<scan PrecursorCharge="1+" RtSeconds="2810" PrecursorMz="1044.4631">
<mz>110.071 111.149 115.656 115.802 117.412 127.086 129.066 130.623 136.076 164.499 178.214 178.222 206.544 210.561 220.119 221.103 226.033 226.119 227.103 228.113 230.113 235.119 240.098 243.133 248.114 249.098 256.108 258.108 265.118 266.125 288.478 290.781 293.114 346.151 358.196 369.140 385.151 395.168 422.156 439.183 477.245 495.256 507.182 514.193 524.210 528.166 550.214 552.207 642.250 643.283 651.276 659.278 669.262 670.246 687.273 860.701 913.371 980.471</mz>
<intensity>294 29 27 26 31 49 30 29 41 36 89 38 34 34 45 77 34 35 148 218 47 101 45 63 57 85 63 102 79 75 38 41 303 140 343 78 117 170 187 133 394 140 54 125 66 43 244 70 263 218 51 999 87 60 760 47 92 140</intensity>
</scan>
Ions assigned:
- y(3), 358.20
- y(4), 495.26
- b(2), 293.11
- b(3), 422.16
- b(4), 550.21
- b(5), 687.27
- b(7), 913.37
- y(2)-H2O, 243.13
- y(4)-H2O, 477.25
- b(5)-H2O, 669.26
- b(5)-NH3, 670.25
- a(2), 265.12
- a(5), 659.28
- internal PE, 227.10
- internal EQ-CO, 230.11
- internal HP, 235.12
- internal EQ-H2O, 240.10
- internal EQ, 258.11
- internal QH, 266.13
- internal EQH, 395.17
- internal EEQH, 524.21
- H immonium, 110.07
- Y immonium, 136.08
Shortlist:
* YEEQHPEL (prob. 99%)
PTMs: none; Precursor error: -0.2 ppm; Backbone bonds with an ion: 5 of 7; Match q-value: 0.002; Protein: Interleukin-32 (IL32, P24001); Protein positions: 108-115; Taxon: Homo sapiens; Measured neutral mass: 1043.456 Da; Stretches of unproven order: Y1-E2, P6-E7

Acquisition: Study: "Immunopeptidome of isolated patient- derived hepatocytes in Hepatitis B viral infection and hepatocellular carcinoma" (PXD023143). Source organism: Homo sapiens. Conditions of this sample: extract: HLA-I bound peptides (immunoprecipitation). Protease digestion: not performed. For these measurements the instrument was Orbitrap Fusion Lumos and fragmentation was done by HCD.